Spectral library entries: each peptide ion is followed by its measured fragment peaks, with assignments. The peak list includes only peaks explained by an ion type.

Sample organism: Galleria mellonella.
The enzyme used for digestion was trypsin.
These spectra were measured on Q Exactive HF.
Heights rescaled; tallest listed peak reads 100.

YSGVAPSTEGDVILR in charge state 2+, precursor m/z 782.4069
1314.712 ... 3 = y13 13C; 1313.713 ... 3 = y13; 1157.618 ... 32 = y11; 1086.581 ... 100 = y10; 1069.563 ... 3 = y10-NH3
1068.576 ... 5 = y10-H2O; 989.531 ... 14 = y9; 949.441 ... 2 = b10; 902.498 ... 10 = y8; 801.447 ... 6 = y7
672.404 ... 13 = y6; 587.234 ... 4 = internal PSTEGD; 579.310 ... 3 = y11 2+; 543.794 ... 14 = y10 2+; 500.357 ... 15 = y4
478.231 ... 4 = b5; 460.220 ... 2 = b5-H2O; 450.237 ... 5 = a5; 415.184 ... 3 = internal PSTE; 407.192 ... 3 = b4
401.284 ... 1 = y3; 379.200 ... 19 = a4; 315.167 ... 15 = internal SGVA; 308.125 ... 14 = b3; 290.114 ... 18 = b3-H2O
288.204 ... 3 = y2; 251.102 ... 8 = b2; 244.130 ... 14 = internal SGV; 233.092 ... 5 = b2-H2O; 228.135 ... 3 = internal GVA
226.118 ... 2 = internal SGV-H2O; 223.108 ... 7 = a2
Match confidence: 0.99

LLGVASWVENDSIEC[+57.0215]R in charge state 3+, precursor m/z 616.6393
1307.571 ... 4 = y10; 1290.553 ... 3 = y10-NH3; 1121.495 ... 23 = y9; 1103.475 ... 4 = y9-H2O; 1022.423 ... 58 = y8
1005.401 ... 35 = y8-NH3; 1004.417 ... 17 = y8-H2O; 893.380 ... 67 = y7; 876.354 ... 16 = y7-NH3; 875.367 ... 6 = y7-H2O
826.484 ... 5 = b8; 808.476 ... 4 = b8-H2O; 779.336 ... 47 = y6; 761.328 ... 5 = y6-H2O; 727.415 ... 13 = b7
709.406 ... 15 = b7-H2O; 699.423 ... 9 = a7; 664.309 ... 100 = y5; 577.277 ... 52 = y4; 541.334 ... 6 = b6
523.324 ... 6 = b6-H2O; 513.340 ... 4 = a6; 464.193 ... 88 = y3; 454.302 ... 5 = b5; 447.167 ... 8 = y3-NH3
446.184 ... 7 = y3-H2O; 444.224 ... 6 = internal VASW; 426.310 ... 5 = a5; 415.198 ... 3 = internal WVE; 383.270 ... 7 = b4
373.188 ... 7 = internal SWV; 359.120 ... 4 = internal END; 355.272 ... 11 = a4; 355.176 ... 4 = internal SWV-H2O; 345.157 ... 9 = internal ASW
341.221 ... 8 = internal LGVA; 341.111 ... 5 = internal END-H2O; 335.151 ... 59 = y2; 327.145 ... 13 = internal ASW-H2O; 318.125 ... 12 = y2-NH3
315.167 ... 6 = internal GVAS; 286.156 ... 5 = internal WV; 284.197 ... 21 = b3; 274.119 ... 19 = internal SW; 270.181 ... 5 = internal LGV
258.161 ... 8 = internal WV-CO; 256.109 ... 5 = internal SW-H2O; 246.124 ... 6 = internal SW-CO; 230.078 ... 5 = internal ND; 229.118 ... 9 = internal VE
228.134 ... 9 = internal GVA; 227.176 ... 27 = b2; 201.124 ... 9 = internal SI
Match confidence: 0.99

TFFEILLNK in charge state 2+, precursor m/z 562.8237
1023.589 ... 2 = y8; 876.521 ... 25 = y7; 859.488 ... 2 = y7-NH3; 729.451 ... 12 = y6; 711.443 ... 2 = y6-H2O
600.409 ... 12 = y5; 525.234 ... 2 = b4; 507.227 ... 1 = b4-H2O; 503.287 ... 12 = internal FEIL; 487.325 ... 15 = y4
470.300 ... 1 = y4-NH3; 469.304 ... 1 = internal EILL; 424.188 ... 2 = internal FFE; 396.192 ... 2 = b3; 390.203 ... 21 = internal FEI
374.242 ... 16 = y3; 357.217 ... 3 = y3-NH3; 356.218 ... 5 = internal EIL; 341.219 ... 2 = internal LLN; 340.261 ... 2 = internal ILL
338.209 ... 2 = internal EIL-H2O; 295.144 ... 2 = internal FF; 277.119 ... 23 = internal FE; 267.150 ... 4 = internal FF-CO; 261.156 ... 21 = y2
249.124 ... 26 = b2; 244.130 ... 5 = y2-NH3; 243.135 ... 4 = internal EI; 228.135 ... 1 = internal LN; 227.176 ... 5 = internal IL
221.129 ... 100 = a2; 215.140 ... 2 = internal EI-CO
Match confidence: 0.99

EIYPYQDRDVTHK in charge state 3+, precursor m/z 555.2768
1161.568 ... 12 = y9; 1143.550 ... 3 = y9-H2O; 998.503 ... 9 = y8; 981.476 ... 5 = y8-NH3; 775.339 ... 20 = internal PYQDRD
755.416 ... 8 = y6; 711.346 ... 28 = y11 2+; 702.837 ... 9 = y11-NH3 2+; 702.339 ... 8 = y11-H2O 2+; 660.314 ... 3 = internal PYQDR
629.814 ... 100 = y10 2+; 620.808 ... 29 = y10-H2O 2+; 599.318 ... 4 = y5; 581.288 ... 36 = y9 2+; 572.282 ... 13 = y9-H2O 2+
504.210 ... 5 = internal PYQD; 499.755 ... 8 = y8 2+; 491.244 ... 5 = y8-NH3 2+; 490.752 ... 6 = y8-H2O 2+; 484.289 ... 8 = y4
420.546 ... 16 = y10 3+ 13C; 420.211 ... 14 = y10 3+; 389.182 ... 5 = internal PYQ; 385.220 ... 8 = y3; 284.172 ... 21 = y2
266.162 ... 15 = y2-H2O; 261.124 ... 11 = internal YP; 243.135 ... 17 = b2; 239.115 ... 7 = internal TH; 233.129 ... 25 = internal YP-CO
225.124 ... 7 = b2-H2O; 215.140 ... 90 = a2
Match confidence: 0.99